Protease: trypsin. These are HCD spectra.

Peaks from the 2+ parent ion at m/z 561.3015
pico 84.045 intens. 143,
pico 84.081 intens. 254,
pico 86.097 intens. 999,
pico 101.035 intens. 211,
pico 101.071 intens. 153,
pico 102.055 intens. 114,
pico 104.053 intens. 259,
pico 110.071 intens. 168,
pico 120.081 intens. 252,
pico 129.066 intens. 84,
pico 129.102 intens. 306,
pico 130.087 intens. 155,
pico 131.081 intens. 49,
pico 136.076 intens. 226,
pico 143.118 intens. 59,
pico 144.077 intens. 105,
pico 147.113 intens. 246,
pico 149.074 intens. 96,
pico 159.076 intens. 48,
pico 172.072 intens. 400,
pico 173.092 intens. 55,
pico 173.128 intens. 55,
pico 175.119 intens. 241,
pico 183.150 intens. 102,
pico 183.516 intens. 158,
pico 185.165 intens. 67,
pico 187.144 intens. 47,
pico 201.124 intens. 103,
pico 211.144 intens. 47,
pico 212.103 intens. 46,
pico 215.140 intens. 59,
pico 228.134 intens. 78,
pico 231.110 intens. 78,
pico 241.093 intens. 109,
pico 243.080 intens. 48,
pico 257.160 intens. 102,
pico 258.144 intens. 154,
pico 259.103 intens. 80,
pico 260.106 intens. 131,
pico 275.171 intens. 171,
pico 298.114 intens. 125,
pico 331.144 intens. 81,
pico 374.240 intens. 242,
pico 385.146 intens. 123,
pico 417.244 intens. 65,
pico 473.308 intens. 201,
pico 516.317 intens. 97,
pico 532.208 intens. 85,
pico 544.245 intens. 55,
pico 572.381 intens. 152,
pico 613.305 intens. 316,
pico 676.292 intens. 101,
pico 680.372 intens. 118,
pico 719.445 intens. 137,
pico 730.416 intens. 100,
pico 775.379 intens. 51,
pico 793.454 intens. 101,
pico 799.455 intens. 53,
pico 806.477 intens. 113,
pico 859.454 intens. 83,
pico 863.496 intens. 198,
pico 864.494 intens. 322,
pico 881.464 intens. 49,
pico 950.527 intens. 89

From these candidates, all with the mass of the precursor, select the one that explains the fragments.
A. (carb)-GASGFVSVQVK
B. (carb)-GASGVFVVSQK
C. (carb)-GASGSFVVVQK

C, that is, (carb)-GASGSFVVVQK. Tally of matched b and y ions: 9 for A, 8 for B and 12 for C.

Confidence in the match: high, 99%
What each peak is: 84.05 imm Q-NH3; 84.08 imm K-NH3; 101.04 b1; 101.07 imm Q; 120.08 imm F; 129.10 y1-H2O; 130.09 y1-NH3; 144.08 a2; 147.11 y1; 172.07 b2; 231.11 a3; 241.09 b3-H2O; 257.16 y2-H2O; 258.14 y2-NH3; 259.10 b3; 275.17 y2; 298.11 b4-H2O; 374.24 y3; 385.15 b5-H2O; 473.31 y4; 572.38 y5; 719.45 y6; 806.48 y7; 863.50 y8; 950.53 y9